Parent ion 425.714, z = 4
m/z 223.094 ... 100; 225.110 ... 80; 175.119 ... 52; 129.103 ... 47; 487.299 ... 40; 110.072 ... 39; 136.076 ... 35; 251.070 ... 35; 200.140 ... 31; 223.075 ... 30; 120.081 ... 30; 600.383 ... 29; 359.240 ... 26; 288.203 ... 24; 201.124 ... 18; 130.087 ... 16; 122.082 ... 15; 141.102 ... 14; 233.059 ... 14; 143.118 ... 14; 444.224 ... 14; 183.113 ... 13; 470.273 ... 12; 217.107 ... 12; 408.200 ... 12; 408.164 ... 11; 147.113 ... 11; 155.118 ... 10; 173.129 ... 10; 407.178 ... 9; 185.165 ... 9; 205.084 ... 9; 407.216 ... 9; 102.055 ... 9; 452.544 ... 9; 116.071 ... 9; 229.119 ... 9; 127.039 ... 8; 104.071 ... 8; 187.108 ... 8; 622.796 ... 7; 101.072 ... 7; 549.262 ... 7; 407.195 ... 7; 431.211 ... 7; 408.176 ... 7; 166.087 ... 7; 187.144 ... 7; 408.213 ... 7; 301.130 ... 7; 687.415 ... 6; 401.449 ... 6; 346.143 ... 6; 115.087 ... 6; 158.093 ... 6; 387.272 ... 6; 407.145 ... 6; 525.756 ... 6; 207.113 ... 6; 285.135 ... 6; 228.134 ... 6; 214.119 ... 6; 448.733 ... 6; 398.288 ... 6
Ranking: {"NIVEFHSDHM(ox)K(cm)IR": "30%"}
Annotation: 102.06: immonium E, 110.07: immonium H, 120.08: immonium F, 158.09: y1-NH3, 175.12: y1, 200.14: a2, 228.13: b2, 288.20: y2, 549.26: y8²⁺, 622.80: y9²⁺

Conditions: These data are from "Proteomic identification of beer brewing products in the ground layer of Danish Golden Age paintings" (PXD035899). Recorded for this sample: material: painting ground layer (canvas). Protease: trypsin. Instrument: Q Exactive HF, HCD.